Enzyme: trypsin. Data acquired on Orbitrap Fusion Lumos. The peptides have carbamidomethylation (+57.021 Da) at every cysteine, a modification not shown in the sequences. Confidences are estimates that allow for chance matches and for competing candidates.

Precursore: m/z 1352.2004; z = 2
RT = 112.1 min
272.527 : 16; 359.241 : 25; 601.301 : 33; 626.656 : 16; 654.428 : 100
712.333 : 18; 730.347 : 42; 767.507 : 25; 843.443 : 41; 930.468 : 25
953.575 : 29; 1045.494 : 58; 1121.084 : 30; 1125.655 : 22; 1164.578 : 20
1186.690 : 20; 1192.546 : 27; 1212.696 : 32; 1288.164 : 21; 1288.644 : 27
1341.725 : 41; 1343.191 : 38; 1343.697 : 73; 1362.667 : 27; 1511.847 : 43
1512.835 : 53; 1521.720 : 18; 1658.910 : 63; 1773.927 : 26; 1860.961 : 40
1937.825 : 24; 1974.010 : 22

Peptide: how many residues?
Residue count: 25.

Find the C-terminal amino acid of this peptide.
It is arginine (R).

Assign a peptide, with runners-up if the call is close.
KTFSHELSDFGLESTAGEIPVVAIR (confident)

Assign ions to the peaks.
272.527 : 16 ?; 359.241 : 25 y3; 601.301 : 33 b5; 626.656 : 16 ?; 654.428 : 100 y6
712.333 : 18 b6-H2O; 730.347 : 42 b6; 767.507 : 25 y7; 843.443 : 41 b7; 930.468 : 25 b8
953.575 : 29 y9; 1045.494 : 58 b9; 1121.084 : 30 ?; 1125.655 : 22 y11; 1164.578 : 20 b22-NH3++
1186.690 : 20 ?; 1192.546 : 27 b10; 1212.696 : 32 y12; 1288.164 : 21 y24++; 1288.644 : 27 ?
1341.725 : 41 y13; 1343.191 : 38 prec-H2O++; 1343.697 : 73 prec-NH3++; 1362.667 : 27 b12; 1511.847 : 43 y15
1512.835 : 53 ?; 1521.720 : 18 ?; 1658.910 : 63 y16; 1773.927 : 26 y17; 1860.961 : 40 y18
1937.825 : 24 ?; 1974.010 : 22 ?

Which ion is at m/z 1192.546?
Peak m/z 1192.546 -> b10: the first 10 residues (KTFSHELSDF), charge 1+.